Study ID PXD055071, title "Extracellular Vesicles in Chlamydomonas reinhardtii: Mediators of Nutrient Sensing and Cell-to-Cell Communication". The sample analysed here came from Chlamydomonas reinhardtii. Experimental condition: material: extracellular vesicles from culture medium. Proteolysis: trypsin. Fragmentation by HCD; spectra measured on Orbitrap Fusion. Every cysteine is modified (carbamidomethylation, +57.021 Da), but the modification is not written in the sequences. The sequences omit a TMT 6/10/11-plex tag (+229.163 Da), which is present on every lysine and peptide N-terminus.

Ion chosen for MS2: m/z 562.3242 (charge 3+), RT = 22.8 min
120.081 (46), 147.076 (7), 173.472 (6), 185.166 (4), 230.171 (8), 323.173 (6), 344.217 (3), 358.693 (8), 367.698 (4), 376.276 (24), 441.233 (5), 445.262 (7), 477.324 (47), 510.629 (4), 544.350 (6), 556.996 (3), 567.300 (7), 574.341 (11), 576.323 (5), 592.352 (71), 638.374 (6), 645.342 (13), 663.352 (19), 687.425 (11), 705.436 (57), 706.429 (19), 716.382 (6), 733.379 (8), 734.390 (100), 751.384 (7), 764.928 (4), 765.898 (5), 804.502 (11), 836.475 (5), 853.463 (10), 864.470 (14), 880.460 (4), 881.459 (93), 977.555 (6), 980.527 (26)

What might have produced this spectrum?
TSTGSAFVLDTK
ID confidence: secure
Other candidates: n/a

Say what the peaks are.
b6 at 734.390 | b7 at 881.459 | y3 at 592.352 | y4 at 705.436 | y2 at 477.324 | imm(F) at 120.081 | b8 at 980.527 | y1 at 376.276 | b5 at 663.352 | b5-H2O at 645.342 | y5 at 804.502 | y3-H2O at 574.341 | y4-H2O at 687.425 | a7 at 853.463 | tag ion at 230.171 | b6-H2O at 716.382 | b4 at 576.323 | y4-H2O 2+ at 344.217